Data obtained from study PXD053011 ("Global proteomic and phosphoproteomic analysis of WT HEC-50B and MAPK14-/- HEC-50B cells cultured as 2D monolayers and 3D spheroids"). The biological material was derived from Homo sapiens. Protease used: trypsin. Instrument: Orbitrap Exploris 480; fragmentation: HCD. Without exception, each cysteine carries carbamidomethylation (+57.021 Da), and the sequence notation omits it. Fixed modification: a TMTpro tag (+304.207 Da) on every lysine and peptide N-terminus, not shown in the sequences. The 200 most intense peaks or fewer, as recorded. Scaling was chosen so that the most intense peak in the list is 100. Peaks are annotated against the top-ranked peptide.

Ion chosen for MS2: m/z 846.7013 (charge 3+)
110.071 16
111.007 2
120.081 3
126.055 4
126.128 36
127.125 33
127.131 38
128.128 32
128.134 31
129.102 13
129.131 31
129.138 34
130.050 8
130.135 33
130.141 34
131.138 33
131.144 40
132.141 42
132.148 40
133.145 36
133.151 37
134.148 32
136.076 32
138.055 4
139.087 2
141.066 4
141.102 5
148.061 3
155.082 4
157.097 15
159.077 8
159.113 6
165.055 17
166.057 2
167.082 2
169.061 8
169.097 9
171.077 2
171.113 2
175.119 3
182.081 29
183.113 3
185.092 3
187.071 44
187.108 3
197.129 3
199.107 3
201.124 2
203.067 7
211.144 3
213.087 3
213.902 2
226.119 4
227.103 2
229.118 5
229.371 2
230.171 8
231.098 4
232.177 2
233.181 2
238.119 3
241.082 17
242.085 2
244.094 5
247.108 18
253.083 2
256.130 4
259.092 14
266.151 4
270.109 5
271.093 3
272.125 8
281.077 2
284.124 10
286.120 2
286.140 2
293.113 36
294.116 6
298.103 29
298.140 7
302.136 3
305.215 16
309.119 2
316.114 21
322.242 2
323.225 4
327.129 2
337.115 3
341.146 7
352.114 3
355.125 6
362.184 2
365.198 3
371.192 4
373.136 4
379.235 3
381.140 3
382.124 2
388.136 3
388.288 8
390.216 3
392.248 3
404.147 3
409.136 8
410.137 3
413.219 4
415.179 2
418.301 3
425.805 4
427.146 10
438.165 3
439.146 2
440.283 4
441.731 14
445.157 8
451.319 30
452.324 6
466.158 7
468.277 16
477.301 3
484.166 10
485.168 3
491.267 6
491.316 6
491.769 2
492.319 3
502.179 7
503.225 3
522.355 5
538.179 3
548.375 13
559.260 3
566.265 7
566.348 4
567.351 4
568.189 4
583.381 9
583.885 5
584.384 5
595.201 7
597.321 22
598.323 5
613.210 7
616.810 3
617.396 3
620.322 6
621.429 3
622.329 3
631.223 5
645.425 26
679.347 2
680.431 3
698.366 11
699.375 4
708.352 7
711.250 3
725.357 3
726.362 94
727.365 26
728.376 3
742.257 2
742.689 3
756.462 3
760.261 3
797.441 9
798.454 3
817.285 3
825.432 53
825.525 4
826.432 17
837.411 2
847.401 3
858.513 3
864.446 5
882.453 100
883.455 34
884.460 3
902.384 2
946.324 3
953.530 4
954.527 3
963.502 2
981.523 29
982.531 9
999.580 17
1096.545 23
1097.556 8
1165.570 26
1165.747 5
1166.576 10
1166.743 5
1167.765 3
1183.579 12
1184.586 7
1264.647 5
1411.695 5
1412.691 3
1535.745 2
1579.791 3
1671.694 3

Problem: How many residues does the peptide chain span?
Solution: 20 residues long.

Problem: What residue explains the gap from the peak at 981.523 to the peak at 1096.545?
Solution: That is a gap of 115.022, so it matches aspartate (D) (residue mass 115.027).

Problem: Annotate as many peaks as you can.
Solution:
y1 +Y	182.081
b1 +Y	468.277
b2 +E	597.321
b3 +E	726.362
b4 +V	825.432
b5 +G	882.453
b6 +V	981.523
b7 +D	1096.545
b8 +S	1183.579
b10 +VE	1411.695
y2-H2O	293.113
b3-H2O	708.352
b5-H2O	864.446
b8-H2O	1165.570
b9-H2O	1264.647
a1	440.283
a3	698.366
a4	797.441
a6	953.530
int VG-CO	129.102
int VG	157.097
int EG-CO	159.077
int SV-CO	159.113
int EG-H2O	169.061
int SV-H2O	169.097
int EG	187.071
int SV	187.108
int EV-CO	201.124
int DS	203.067
int EV	229.118
int EE-CO	231.098
int EE-H2O	241.082
int GEG	244.094
int EE	259.092
int GVD	272.125
int VDS-H2O	284.124
int EVG	286.140
int EGE-H2O	298.103
int VDS	302.136
int EGE	316.114
int VGVD	371.192
int EGEG	373.136
int EEE	388.136
int EGEE	445.157
imm(Y)	136.076
cleaved tag	305.215
reporter	126.128
reporter	127.125
reporter	127.131
reporter	128.128
reporter	128.134
reporter	129.131
reporter	129.138
reporter	130.135
reporter	130.141
reporter	131.138
reporter	131.144
reporter	132.141
reporter	132.148
reporter	133.145
reporter	133.151
reporter	134.148
int EE-H2O iso1	242.085
y2-H2O iso1	294.116
b2 iso1	598.323
a3 iso1	699.375
b3 iso1	727.365
b4 iso1	826.432
b5 iso1	883.455
b5 iso2	884.460
a6 iso1	954.527
b6 iso1	982.531
b7 iso1	1097.556
b8-H2O iso1	1166.576
b8 iso1	1184.586
b10 iso1	1412.691

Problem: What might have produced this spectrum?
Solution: YEEVGVDSVEGEGEEEGEEY
Estimated probability: 99%

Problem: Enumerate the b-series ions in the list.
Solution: b1, b2, b3, b4, b5, b6, b7, b8 and b10.

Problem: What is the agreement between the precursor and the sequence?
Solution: Theoretical m/z = 846.6999, thus error = +1.7 ppm.

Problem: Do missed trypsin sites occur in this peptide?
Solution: No missed sites.

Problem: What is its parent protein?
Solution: Tubulin alpha-1A chain (TUBA1A, Q71U36), residues 432 to 451; the same sequence is also encoded elsewhere (other genes: 1).